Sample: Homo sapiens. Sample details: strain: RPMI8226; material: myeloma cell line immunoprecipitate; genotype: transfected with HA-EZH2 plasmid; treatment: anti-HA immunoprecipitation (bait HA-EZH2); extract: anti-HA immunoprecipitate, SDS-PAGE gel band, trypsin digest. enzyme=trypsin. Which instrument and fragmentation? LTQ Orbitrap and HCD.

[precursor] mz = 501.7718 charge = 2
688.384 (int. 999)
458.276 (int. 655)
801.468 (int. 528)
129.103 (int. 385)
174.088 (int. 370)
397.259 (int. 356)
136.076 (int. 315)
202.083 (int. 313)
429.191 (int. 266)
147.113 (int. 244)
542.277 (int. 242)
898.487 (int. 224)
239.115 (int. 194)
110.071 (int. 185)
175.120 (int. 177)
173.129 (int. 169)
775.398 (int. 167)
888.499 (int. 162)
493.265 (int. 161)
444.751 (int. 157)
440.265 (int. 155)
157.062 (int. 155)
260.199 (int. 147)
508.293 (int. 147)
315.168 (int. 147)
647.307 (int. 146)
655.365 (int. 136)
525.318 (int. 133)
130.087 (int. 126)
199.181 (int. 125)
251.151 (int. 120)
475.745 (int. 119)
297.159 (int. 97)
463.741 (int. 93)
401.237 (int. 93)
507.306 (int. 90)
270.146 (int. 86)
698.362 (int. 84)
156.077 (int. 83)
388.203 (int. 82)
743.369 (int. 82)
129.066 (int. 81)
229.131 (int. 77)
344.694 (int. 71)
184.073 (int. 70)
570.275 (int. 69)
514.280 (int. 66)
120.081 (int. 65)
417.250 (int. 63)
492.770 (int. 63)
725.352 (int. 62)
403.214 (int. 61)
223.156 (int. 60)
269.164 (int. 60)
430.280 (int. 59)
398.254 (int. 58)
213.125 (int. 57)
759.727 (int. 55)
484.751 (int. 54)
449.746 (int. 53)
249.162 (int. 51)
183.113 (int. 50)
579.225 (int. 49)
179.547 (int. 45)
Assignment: NSLYQHIK - 0.99
Monoisotopic mass: 1001.5294 Da
Cleavages seen: 7 of 7
Source protein: GDNF-inducible zinc finger protein 1 (GZF1, Q9H116)
Location: 532-539
Precursor neutral mass: 1001.529 Da
Residues the ladder does not order: none
Fragment assignments: 110.07 = Imm-H, 129.10 = y1-H2O, 130.09 = y1-NH3, 136.08 = Imm-Y, 147.11 = y1, 174.09 = a2, 184.07 = b2-H2O, 202.08 = b2, 223.16 = int(HI-CO), 251.15 = int(HI), 260.20 = y2, 297.16 = b3-H2O, 315.17 = b3, 344.69 = y5++, 397.26 = y3, 401.24 = y6++, 429.19 = int(YQH), 444.75 = y7++, 492.77 = precursor-H2O++, 493.27 = precursor-NH3++, 507.31 = y4-H2O, 508.29 = y4-NH3, 525.32 = y4, 542.28 = int(LYQH), 688.38 = y5, 801.47 = y6, 888.50 = y7